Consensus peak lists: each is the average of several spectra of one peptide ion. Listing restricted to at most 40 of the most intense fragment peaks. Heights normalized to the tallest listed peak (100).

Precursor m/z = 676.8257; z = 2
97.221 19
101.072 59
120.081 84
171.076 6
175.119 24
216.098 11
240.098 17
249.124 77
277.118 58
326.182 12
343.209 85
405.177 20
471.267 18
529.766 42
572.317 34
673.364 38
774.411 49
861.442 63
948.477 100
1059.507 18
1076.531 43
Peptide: FEQSSTTTQPAR 0.99
Mods: none
Calculated monoisotopic mass: 1351.6368 Da
Backbone bonds with an ion: 9 of 11
Source protein: Cytochrome bd-I ubiquinol oxidase subunit 1 (cydA, P0ABJ9)
Position in protein: 511-522
Residues whose order the peaks leave open: F1-E2, P10-A11
Marked peaks: 175.119 is y1, 343.209 is y3, 471.267 is y4, 572.317 is y5, 673.364 is y6, 774.411 is y7, 861.442 is y8, 948.477 is y9, 1076.531 is y10, 277.118 is b2, 405.177 is b3, 326.182 is y3-NH3, 1059.507 is y10-NH3, 529.766 is y10-H2O^2, 249.124 is a2, 216.098 is QS internal, 101.072 is imm. Q, 120.081 is imm. F

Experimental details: Organism of origin: Escherichia coli. Fragmentation used: HCD.